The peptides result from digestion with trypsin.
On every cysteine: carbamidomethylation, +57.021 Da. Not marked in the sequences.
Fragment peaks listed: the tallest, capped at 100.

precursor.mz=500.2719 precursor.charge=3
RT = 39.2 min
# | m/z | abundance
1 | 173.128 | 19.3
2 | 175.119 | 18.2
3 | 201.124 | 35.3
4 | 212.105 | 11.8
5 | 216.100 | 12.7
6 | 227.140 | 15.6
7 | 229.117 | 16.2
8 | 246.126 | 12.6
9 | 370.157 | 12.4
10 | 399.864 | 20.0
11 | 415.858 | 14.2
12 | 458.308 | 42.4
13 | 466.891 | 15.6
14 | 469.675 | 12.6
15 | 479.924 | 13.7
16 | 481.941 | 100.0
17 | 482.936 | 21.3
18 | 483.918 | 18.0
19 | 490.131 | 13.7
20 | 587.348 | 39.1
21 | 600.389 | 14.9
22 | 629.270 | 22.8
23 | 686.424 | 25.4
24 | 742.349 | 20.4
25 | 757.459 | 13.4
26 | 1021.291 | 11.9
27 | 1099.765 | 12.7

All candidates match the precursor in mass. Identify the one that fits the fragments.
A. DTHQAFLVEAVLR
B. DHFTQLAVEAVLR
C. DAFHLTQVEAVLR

B, DHFTQLAVEAVLR. Matched ions (b and y): 4 for A, 7 for B and 4 for C.

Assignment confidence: 0.99
Fragment assignments: y1 (175.119), y4 (458.308), y5 (587.348), b5 (629.270), y6 (686.424), b6 (742.349), y7 (757.459)